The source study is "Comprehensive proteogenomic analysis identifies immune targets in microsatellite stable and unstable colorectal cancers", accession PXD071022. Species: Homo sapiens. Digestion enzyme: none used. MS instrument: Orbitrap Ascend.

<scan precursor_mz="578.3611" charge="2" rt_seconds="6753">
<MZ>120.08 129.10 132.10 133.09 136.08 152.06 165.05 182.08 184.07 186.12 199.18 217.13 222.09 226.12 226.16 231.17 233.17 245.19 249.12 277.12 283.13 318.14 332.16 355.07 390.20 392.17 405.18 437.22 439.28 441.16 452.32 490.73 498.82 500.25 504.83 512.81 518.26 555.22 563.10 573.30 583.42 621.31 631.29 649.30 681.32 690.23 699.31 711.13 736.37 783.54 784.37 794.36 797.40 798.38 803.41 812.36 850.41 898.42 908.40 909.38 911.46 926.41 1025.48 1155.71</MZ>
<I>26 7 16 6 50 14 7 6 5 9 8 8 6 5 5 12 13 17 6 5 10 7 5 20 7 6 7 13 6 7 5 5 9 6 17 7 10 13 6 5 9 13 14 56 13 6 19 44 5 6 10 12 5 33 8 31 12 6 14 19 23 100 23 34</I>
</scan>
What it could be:
  FPQSLPKLLL | 90%
Mods: none; Formula: C57H94N12O13; Calculated mass: 1154.7063 Da; Precursor error: +1.1 ppm; Explained intensity: 16%; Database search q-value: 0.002; Protein's organism: Homo sapiens; Residues whose order the peaks leave open: P2-Q3, S4-L5, P6-L8
Identified fragments: 1155.71 precursor; 120.08 immonium F; 245.19 y2; 504.83 y9²⁺; 132.10 y1; 583.42 y5; 217.13 a2; 512.81 b9²⁺; 783.54 y7; 573.30 b5